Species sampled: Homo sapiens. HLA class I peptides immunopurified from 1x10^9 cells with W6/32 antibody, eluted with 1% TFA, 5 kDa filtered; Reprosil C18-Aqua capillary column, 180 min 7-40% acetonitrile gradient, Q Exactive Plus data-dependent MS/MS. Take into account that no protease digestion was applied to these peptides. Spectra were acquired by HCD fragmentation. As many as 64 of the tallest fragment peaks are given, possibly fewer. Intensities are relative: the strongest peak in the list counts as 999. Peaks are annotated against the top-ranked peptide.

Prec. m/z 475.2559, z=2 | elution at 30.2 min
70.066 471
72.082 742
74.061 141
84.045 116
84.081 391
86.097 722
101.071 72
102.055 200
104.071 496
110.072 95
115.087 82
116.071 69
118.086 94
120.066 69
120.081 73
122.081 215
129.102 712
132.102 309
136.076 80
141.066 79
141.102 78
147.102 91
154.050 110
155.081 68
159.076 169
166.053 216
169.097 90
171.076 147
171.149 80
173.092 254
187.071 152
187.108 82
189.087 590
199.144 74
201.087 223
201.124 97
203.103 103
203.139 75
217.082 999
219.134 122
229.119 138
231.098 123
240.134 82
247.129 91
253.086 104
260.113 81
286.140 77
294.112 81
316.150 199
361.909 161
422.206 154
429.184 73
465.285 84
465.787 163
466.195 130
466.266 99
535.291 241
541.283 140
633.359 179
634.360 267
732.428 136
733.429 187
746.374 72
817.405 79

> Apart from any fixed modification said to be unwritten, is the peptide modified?
Yes; oxidation on M8.

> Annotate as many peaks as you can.
217.082 [b2] | 72.082 [imm(V)] | 86.097 [imm(L/I)] | 189.087 [a2] | 84.081 [imm(K-NH3)] | 634.360 [y5] | 535.291 [y4] | 166.053 [y1] | 102.055 [imm(E)] | 316.150 [b3] | 733.429 [y6] | 422.206 [y3] | 84.045 [imm(E-H2O)] | 294.112 [y2] | 101.071 [imm(Q)]

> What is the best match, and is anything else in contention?
SEVVIKQM(ox)
Confidence: 99%
Other candidates: n/a

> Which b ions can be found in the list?
b2 and b3.

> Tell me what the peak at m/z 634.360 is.
You are looking at y5 at m/z 634.360, which corresponds to the last 5 residues (VIKQM), charge 1+.

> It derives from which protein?
eEF1A lysine and N-terminal methyltransferase (METTL13, Q8N6R0), residues 80 to 87.